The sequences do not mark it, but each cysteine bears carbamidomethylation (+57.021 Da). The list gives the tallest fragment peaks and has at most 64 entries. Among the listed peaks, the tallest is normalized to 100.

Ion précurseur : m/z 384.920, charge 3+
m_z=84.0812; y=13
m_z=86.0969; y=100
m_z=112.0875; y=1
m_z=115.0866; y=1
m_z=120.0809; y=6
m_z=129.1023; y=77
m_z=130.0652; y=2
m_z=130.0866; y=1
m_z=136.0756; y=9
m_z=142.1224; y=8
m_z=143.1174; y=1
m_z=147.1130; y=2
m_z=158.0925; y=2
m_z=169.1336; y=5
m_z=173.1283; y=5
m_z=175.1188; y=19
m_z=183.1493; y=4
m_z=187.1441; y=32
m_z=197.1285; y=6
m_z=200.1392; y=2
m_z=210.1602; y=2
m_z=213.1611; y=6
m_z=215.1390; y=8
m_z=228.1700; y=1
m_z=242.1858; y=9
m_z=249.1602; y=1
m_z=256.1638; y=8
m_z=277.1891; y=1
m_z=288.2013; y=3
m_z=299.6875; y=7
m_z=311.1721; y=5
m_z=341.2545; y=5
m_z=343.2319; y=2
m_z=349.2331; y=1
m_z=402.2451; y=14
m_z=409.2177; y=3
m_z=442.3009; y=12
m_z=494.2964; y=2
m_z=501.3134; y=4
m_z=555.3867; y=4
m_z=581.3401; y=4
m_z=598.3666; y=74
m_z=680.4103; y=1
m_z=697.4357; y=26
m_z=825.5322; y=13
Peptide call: ITLKVPVNLR
Estimated confidence: 0.99
Bonds covered: 8 of 9; Protein's organism: Dreissena polymorpha; Observed mass: 1151.738 Da
Marked peaks: y1 = 175.1188 | y2 = 288.2013 | y3 = 402.2451 | y4 = 501.3134 | y5 = 598.3666 | y5^2+ = 299.6875 | y6 = 697.4357 | y7 = 825.5322 | b2 = 215.1390 | b5 = 555.3867 | y1-NH3 = 158.0925 | y5-NH3 = 581.3401 | y6-NH3 = 680.4103 | b2-H2O = 197.1285 | a2 = 187.1441 | KV internal = 228.1700 | LK internal = 242.1858 | PVN internal = 311.1721 | LKV internal = 341.2545 | TLK internal = 343.2319 | TLKV internal = 442.3009 | Imm-K-NH3 = 84.0812 | Imm-L/I = 86.0969 | Imm-R-NH3 = 112.0875

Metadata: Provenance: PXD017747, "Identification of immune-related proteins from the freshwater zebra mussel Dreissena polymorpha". organism=Dreissena polymorpha. Proteolytic enzyme: trypsin. The instrument was Q Exactive HF.